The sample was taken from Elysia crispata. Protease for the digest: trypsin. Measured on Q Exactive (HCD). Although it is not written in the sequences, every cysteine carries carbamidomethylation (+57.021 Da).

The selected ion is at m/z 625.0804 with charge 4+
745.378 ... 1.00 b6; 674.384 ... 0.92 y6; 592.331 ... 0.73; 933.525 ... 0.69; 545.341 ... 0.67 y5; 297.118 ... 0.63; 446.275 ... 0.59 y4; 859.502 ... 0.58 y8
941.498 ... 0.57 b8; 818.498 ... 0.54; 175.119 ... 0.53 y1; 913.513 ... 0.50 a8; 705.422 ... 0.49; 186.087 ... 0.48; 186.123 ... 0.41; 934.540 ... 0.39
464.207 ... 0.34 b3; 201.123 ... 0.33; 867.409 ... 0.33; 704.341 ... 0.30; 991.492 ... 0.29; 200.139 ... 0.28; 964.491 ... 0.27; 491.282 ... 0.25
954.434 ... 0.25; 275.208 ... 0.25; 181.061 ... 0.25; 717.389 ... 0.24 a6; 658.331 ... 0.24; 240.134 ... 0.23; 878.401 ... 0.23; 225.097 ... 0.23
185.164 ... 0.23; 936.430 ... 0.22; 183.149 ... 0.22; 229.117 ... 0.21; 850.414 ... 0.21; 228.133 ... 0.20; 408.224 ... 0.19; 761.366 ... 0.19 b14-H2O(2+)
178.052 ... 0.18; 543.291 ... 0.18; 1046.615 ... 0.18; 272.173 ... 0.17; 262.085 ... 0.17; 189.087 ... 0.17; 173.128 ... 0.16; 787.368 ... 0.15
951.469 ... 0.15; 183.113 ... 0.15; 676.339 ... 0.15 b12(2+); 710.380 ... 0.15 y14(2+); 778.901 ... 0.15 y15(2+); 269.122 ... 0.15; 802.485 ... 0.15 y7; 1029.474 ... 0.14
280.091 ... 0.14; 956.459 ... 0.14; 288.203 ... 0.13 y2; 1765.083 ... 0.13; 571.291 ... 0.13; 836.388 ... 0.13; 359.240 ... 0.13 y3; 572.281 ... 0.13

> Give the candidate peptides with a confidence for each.
CRFPIAPVHSEGSTVGKEVSALR
Match confidence: confident, 99%
Not ruled out: -

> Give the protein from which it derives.
Uncharacterized protein (RRG08_017887, A0AAE0XQD7), residues 542 to 564.

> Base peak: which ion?
Assignment for m/z 745.378: b6, i.e. the first 6 residues (CRFPIA), charge 1+.

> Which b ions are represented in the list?
b3, b6, b8 and b12.

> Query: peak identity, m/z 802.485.
Ion y7 is the peak at m/z 802.485: the last 7 residues (KEVSALR), charge 1+.